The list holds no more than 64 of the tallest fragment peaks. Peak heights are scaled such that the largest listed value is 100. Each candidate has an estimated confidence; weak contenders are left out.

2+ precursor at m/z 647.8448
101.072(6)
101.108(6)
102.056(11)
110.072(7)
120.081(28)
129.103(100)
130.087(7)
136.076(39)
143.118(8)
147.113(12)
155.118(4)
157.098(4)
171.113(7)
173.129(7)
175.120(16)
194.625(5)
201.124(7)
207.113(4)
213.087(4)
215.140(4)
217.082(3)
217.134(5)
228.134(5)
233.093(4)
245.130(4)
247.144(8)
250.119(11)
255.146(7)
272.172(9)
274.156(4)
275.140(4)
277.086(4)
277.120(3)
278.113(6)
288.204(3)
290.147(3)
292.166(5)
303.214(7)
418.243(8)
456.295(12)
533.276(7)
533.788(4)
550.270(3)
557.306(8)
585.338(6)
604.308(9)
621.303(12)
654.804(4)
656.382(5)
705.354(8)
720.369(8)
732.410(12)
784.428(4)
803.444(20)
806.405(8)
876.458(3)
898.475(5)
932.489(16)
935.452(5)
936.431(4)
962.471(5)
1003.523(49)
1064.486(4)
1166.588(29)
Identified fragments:
- 175.120: y1+
- 272.172: y2+
- 456.295: y4+
- 585.338: y5+
- 732.410: y6+
- 803.444: y7+
- 932.489: y8+
- 1003.523: y9+
- 1166.588: y10+
- 292.166: b2+
- 255.146: y2-NH3+
- 274.156: b2-H2O+
- 275.140: b2-NH3+
- 101.108: a1+
- 277.120: internal FE
- 102.056: immonium E
- 120.081: immonium F
- 136.076: immonium Y
Proposed sequence: KYAEAFEALPR - very high
Modified residues: none
Formula: C60H91N15O17
Bonds covered: 9 of 10
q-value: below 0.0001
Source protein: T-complex protein 1 subunit theta isoform X1 (cct8, A0ACD6B7F7)
Residues: 440-450
Measured neutral mass: 1293.675 Da

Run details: The sample derives from Danio rerio. TCA precipitation, PreOmics iST tryptic digestion, C18 nanoLC (180 min gradient), Q Exactive Plus DDA top10 positive mode, label-free spectral counts. Sample details: material: whole brain homogenate. Proteins were subjected to digestion with trypsin.